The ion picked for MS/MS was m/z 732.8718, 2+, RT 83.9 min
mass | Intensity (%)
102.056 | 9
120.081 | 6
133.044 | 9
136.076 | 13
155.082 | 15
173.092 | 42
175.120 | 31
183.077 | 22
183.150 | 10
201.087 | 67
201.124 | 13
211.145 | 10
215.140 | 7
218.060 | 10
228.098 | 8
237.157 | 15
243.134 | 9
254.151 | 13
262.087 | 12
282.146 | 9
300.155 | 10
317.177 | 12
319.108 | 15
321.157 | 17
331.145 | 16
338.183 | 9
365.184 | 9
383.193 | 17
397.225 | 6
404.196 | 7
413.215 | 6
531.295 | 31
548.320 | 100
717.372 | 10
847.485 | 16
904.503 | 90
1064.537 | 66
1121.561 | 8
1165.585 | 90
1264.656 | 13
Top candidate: EAVTC(cam)GLWPLYR, probability 0.99
Molecular formula: C67H101N17O18S; Calculated monoisotopic mass: 1463.7231 Da; Share of listed intensity explained: 87%; Backbone bonds with an ion: 8 of 11; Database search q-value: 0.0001; Neutral mass: 1463.729 Da
Annotated peaks: y1 +R = 175.120, y2 +Y = 338.183, y4 +PL = 548.320, y6 +LW = 847.485, y7 +G = 904.503, y8 +C(cam) = 1064.537, y9 +T = 1165.585, y10 +V = 1264.656, b2 +EA = 201.087, b3 +V = 300.155, y2-NH3 = 321.157, y4-NH3 = 531.295, y5-NH3 = 717.372, b2-H2O = 183.077, b3-H2O = 282.146, b4-H2O = 383.193, a1 = 102.056, a2 = 173.092, PL-CO internal = 183.150, VT internal = 201.124, PL internal = 211.145, C(cam)G internal = 218.060, TC(cam) internal = 262.087, TC(cam)G internal = 319.108, C(cam)GL internal = 331.145, LWP internal = 397.225, immonium C(cam) = 133.044, immonium Y = 136.076

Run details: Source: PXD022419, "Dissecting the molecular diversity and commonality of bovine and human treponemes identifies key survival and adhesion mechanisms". Digested with trypsin. These spectra were measured on Q Exactive.